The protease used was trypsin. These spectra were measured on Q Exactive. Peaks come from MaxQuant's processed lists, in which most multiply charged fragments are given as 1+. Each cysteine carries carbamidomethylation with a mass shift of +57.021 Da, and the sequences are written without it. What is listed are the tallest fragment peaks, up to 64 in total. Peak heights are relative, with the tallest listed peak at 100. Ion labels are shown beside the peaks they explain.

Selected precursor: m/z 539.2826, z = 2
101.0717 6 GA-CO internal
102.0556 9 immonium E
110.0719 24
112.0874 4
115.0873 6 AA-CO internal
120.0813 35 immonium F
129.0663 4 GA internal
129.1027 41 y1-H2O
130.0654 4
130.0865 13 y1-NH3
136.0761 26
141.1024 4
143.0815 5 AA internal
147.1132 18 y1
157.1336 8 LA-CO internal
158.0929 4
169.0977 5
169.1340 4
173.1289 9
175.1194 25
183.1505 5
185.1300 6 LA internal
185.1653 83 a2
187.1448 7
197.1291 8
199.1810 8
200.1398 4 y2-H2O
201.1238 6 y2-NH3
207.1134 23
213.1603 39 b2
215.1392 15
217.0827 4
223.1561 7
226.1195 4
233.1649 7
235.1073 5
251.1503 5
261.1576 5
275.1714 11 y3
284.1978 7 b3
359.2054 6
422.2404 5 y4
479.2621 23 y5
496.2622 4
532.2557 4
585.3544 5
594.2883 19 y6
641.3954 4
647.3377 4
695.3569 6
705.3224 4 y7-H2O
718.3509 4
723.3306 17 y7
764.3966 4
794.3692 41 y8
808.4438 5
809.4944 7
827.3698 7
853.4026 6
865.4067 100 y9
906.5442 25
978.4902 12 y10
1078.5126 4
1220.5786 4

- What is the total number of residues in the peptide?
  The peptide is 11 residues long.

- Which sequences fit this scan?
  VLAAEDGFGAK, 99%

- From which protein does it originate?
  Mitochondrial carrier protein, putative (Tb09.211.1750, Q38DX9), residues 68 to 78.

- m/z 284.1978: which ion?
  At m/z 284.1978: b3, corresponding to the first 3 residues (VLA), charge 1+.

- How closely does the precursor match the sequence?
  Theoretical m/z 539.2824; mass error +0.4 ppm.